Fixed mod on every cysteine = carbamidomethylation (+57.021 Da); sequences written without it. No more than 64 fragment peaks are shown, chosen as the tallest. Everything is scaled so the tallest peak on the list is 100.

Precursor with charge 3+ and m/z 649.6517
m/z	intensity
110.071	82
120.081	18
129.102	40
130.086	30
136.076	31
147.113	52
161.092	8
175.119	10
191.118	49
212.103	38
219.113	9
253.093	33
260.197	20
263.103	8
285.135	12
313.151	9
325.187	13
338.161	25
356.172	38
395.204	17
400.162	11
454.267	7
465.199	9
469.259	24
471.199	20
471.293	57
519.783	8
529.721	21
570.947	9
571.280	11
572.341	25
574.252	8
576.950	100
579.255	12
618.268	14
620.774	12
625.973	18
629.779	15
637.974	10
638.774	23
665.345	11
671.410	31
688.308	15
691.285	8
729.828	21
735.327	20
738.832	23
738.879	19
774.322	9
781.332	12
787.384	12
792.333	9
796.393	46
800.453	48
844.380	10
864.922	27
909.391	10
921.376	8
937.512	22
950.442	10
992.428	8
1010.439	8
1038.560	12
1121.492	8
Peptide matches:
  AFHDFYQTHEVTPNIK: 99%
Mods: none; Calculated monoisotopic mass: 1945.9323 Da; Mass error: +0.5 ppm; Organism: Sulfurospirillum multivorans
Fragment ions:
| m/z | ion |
|---|---|
| 110.071 | imm. H |
| 120.081 | imm. F |
| 129.102 | y1-H2O |
| 130.086 | y1-NH3 |
| 136.076 | imm. Y |
| 147.113 | y1 |
| 191.118 | a2 |
| 212.103 | internal PN |
| 219.113 | b2 |
| 253.093 | internal HD |
| 260.197 | y2 |
| 263.103 | internal DF |
| 285.135 | internal FH |
| 313.151 | internal TPN |
| 325.187 | internal PNI |
| 338.161 | b3-H2O |
| 356.172 | b3 |
| 400.162 | internal FHD |
| 454.267 | y4-NH3 |
| 469.259 | y8++ |
| 471.199 | b4 |
| 471.293 | y4 |
| 519.783 | y9++ |
| 572.341 | y5 |
| 574.252 | b9++ |
| 576.950 | y14+++ |
| 618.268 | b5 |
| 625.973 | y15+++ |
| 638.774 | b10++ |
| 665.345 | y11++ |
| 671.410 | y6 |
| 688.308 | b11++ |
| 729.828 | b12-H2O++ |
| 738.832 | b12++ |
| 738.879 | y12++ |
| 781.332 | b6 |
| 787.384 | y13-H2O++ |
| 796.393 | y13++ |
| 800.453 | y7 |
| 844.380 | b14++ |
| 864.922 | y14++ |
| 909.391 | b7 |
| 937.512 | y8 |
| 992.428 | b8-H2O |
| 1010.439 | b8 |
| 1038.560 | y9 |

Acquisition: The study covers Sulfurospirillum multivorans and Sulfurospirillum cavolei NBRC 109482. The sample: material: cells; extract: crude extract, short SDS gel cleanup. Protease used: trypsin. The instrument in this experiment was Orbitrap Fusion; ions were fragmented by HCD.